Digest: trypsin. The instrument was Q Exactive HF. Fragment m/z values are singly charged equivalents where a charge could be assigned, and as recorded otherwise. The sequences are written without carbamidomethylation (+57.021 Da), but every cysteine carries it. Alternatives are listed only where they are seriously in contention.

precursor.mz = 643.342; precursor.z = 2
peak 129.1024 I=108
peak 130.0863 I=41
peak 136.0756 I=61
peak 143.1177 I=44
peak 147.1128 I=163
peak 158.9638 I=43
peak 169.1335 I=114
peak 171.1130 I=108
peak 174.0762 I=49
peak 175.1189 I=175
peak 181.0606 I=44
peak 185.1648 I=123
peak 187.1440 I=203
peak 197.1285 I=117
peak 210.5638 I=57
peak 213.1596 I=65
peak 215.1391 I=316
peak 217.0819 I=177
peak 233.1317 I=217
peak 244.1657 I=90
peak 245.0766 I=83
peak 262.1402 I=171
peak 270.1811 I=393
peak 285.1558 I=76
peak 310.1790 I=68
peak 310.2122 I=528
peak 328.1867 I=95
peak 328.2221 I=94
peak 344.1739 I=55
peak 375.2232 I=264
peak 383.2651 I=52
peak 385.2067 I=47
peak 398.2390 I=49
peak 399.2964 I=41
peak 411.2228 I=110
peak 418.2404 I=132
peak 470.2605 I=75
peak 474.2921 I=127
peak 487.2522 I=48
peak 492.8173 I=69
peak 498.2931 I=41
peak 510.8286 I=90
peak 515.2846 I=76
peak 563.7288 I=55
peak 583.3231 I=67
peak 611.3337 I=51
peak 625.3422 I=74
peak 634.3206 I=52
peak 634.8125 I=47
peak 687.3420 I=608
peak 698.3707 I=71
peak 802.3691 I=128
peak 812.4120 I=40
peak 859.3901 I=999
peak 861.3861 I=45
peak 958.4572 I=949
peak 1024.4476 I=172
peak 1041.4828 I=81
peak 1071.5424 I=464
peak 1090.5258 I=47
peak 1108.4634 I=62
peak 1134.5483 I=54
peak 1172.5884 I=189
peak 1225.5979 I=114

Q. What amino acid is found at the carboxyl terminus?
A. Arginine (R)

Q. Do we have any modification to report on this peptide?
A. None to report.

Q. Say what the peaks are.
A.
175.1189: y(1) +R
418.2404: y(3) +KD
687.3420: y(6) +GPD
344.1739: y(6)++
802.3691: y(7) +D
859.3901: y(8) +G
958.4572: y(9) +V
1071.5424: y(10) +I
1172.5884: y(11) +T
215.1391: b(2) +LT
328.2221: b(3) +I
197.1285: b(2)-H2O
310.2122: b(3)-H2O
187.1440: a(2)
185.1648: int. IV-CO
213.1596: int. IV
270.1811: int. IVG
385.2067: int. IVGD

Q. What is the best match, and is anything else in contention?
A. LTIVGDGPDKDR (confident, 99%)

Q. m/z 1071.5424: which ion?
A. For m/z 1071.5424, the assignment is y(10): the last 10 residues (IVGDGPDKDR), charge 1+.